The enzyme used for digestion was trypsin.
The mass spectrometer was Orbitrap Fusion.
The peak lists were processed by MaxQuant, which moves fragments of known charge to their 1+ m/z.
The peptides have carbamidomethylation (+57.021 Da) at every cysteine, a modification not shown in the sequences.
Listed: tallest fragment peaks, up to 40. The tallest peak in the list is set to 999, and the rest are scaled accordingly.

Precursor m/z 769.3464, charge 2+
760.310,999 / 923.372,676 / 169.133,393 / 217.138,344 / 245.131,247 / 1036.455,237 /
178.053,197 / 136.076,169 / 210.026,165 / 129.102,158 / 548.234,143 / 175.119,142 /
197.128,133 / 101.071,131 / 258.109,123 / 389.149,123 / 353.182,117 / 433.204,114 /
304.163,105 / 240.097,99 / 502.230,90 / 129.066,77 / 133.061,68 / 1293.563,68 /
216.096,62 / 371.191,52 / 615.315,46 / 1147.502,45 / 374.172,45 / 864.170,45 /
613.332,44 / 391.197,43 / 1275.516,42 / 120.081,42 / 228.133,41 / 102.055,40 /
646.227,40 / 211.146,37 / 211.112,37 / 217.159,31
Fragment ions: [(175.12, "y1 +R"), (304.16, "y2 +E"), (433.20, "y3 +E"), (548.23, "y4 +D"), (760.31, "y6 +PD"), (923.37, "y7 +Y"), (1036.46, "y8 +L"), (1293.56, "y10 +EQ"), (245.13, "b2 +LM"), (374.17, "b3 +E"), (502.23, "b4 +Q"), (615.32, "b5 +L"), (646.23, "y5-NH3"), (1147.50, "y9-NH3"), (217.14, "a2"), (240.10, "int(EQ-H2O)"), (258.11, "int(EQ)"), (353.18, "int(EQL-H2O)"), (371.19, "int(EQL)"), (389.15, "int(MEQ)"), (101.07, "Imm-Q"), (102.06, "Imm-E"), (136.08, "Imm-Y")]
Candidate: LMEQLYPDDEER
How sure: 99%
Modified residues: none
Precursor mass error: +1.1 ppm
Matched intensity: 72%
Bonds covered: 9 of 11
Precursor neutral mass: 1536.678 Da
Residues whose order the peaks leave open: L1-M2, P7-D8